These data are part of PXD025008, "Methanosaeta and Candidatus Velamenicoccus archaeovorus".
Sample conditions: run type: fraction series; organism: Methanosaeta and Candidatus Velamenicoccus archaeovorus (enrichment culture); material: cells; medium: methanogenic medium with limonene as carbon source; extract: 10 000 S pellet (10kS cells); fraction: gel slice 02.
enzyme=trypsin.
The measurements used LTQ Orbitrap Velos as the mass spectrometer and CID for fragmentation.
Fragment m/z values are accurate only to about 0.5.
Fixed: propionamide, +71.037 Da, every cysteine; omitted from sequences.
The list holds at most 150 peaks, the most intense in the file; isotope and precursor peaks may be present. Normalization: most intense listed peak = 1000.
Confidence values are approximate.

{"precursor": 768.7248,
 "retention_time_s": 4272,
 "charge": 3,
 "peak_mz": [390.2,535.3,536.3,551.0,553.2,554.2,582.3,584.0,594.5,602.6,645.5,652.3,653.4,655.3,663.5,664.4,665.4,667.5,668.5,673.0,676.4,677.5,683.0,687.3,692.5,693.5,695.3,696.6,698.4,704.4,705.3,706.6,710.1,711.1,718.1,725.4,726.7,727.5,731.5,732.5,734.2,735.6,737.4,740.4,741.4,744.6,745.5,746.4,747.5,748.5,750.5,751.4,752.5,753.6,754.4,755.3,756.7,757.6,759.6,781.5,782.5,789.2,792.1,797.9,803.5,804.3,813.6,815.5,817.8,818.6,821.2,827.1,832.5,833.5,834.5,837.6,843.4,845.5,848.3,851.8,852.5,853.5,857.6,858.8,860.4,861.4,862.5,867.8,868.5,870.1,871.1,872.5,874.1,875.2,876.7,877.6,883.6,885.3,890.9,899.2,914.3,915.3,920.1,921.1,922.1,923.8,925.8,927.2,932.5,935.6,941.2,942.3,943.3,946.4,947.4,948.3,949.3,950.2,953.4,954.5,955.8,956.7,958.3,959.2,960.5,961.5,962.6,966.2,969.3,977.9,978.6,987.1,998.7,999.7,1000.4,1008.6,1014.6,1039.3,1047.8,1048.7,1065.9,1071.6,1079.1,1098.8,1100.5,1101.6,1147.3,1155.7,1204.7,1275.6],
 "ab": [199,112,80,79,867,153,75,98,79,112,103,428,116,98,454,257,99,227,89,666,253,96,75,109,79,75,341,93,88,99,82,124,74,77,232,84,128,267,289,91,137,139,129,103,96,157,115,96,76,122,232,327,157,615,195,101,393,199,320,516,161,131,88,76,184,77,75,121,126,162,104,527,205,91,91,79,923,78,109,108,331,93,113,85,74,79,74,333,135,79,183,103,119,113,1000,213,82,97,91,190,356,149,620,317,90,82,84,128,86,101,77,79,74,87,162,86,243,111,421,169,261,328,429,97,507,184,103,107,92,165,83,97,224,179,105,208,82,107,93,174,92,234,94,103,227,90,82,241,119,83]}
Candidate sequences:
1. KLDNFLTQPFFTAEVYTNR [0.99]
Mods: none; Formula: C107H158N26O31; Error: -2.6 ppm; Bond coverage: 10 of 18; Residues whose order the peaks leave open: K1-T7, P9-F10, N18-R19
Peak labels: y3 at 390.2 | y4-H2O at 535.3 | y9++ at 551.0 | y4 at 553.2 | y4 M+1 at 554.2 | y5 at 652.3 | y5 M+1 at 653.4 | y11++ at 673.0 | b11++ at 676.4 | b13-H2O++ at 753.6 | y6 at 781.5 | y6 M+1 at 782.5 | b14++ at 827.1 | b7 at 832.5 | b7 M+1 at 833.5 | y7 at 852.5 | y7 M+1 at 853.5 | b15++ at 876.7 | y8 at 953.4 | y8 M+1 at 954.5 | b16++ at 958.3 | b8 at 960.5 | b8 M+1 at 961.5 | b17++ at 1008.6 | y9 at 1100.5 | y9 M+1 at 1101.6 | b10 at 1204.7